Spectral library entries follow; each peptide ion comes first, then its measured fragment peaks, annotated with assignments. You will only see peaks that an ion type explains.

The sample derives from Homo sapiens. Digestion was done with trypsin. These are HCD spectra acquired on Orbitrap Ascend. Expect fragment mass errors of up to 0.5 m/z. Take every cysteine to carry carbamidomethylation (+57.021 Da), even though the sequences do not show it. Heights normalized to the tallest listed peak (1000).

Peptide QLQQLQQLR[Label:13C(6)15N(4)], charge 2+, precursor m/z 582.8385
573.88=1000 precursor-H2O 2+; 923.57=743 y7; 795.53=648 y6; 554.38=497 y4; 667.43=425 y5; 185.03=344 y1; 242.13=273 b2; 353.15=272 b3-NH3
426.26=235 y3; 1036.65=234 y8; 214.12=233 a2; 778.47=169 y6-NH3; 298.22=162 y2; 224.12=153 b2-H2O; 480.25=139 b4-H2O; 594.33=108 b5-NH3
P(correct): 99%

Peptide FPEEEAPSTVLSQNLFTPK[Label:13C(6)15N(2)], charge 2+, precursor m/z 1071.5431
1439.80=1000 y13; 703.34=312 b6; 675.32=277 a6; 356.13=185 b3-H2O; 485.20=185 b4-H2O; 475.21=166 a4; 1510.87=165 y14; 252.15=159 y2
632.31=147 b5; 1639.94=141 y15; 942.59=126 y8; 217.19=115 a2; 528.35=112 y9 2+; 374.17=109 b3; 500.30=105 y4; 353.15=99 y3
1062.58=97 precursor-H2O 2+; 503.18=92 b4; 1055.69=88 y9; 685.35=88 b6-H2O; 1342.69=87 y12; 245.10=85 b2; 727.38=82 y6
P(correct): 99%

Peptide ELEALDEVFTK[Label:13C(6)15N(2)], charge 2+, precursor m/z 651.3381
746.44=1000 y6; 215.15=841 a2; 930.63=764 y8; 859.55=750 y7; 1059.62=559 y9; 403.27=542 y3; 354.18=497 b3-H2O; 225.09=380 b2-H2O
631.33=342 y5; 425.17=293 b4-H2O; 502.36=286 y4; 256.09=245 y2; 137.16=210 y1-H2O; 243.09=193 b2; 1041.58=180 y9-H2O; 155.08=163 y1
841.53=141 y7-H2O; 728.38=111 y6-H2O; 372.19=103 b3; 415.21=87 a4
P(correct): 99%

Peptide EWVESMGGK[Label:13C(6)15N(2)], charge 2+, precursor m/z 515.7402
616.33=1000 y6; 715.37=894 y7; 487.26=700 y5; 269.16=325 y3; 298.12=304 b2-H2O; 288.11=253 a2; 400.18=222 y4; 137.10=136 y1-H2O
617.39=135 y6 M+1; 212.10=127 y2; 397.17=114 b3-H2O; 201.11=111 y4 2+; 316.08=94 b2; 155.16=75 y1; 697.39=59 y7-H2O; 159.05=57 imm W
716.43=54 y7 M+1; 744.40=50 b6-H2O
P(correct): 99%